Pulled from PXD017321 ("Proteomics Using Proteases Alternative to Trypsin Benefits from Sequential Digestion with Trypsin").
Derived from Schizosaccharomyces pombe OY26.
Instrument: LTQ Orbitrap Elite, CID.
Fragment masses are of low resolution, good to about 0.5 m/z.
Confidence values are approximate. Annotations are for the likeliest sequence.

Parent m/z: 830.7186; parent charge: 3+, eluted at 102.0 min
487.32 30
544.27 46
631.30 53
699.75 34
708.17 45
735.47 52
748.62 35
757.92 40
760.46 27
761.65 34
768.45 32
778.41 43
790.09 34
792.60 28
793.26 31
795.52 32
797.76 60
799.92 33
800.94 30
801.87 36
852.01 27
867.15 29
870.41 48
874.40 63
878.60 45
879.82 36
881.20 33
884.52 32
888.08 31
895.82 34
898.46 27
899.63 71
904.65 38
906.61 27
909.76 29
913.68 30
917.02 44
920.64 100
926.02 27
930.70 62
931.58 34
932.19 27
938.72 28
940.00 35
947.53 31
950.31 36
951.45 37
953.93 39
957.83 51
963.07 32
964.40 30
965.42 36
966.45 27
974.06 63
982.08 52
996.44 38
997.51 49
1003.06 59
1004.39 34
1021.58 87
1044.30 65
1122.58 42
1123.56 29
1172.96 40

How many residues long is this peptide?
Residue count: 21.

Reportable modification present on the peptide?
No.

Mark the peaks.
y4 (487.32), y5 +G (544.27), y6 +S (631.30), y7 +E (760.46), y8 +N (874.40), y9 +F (1021.58), y10 +T (1122.58), y20+++ (792.60), b6 (768.45), b8 +EV (996.44), b12++ (735.47), b15++ +FNE (930.70), b16++ +S (974.06), y10 isotope (1123.56)

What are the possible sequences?
DFYKTIEVEGWTFNESGPNEK (99%)

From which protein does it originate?
Squalene synthase (erg9, P36596), residues 94 to 114.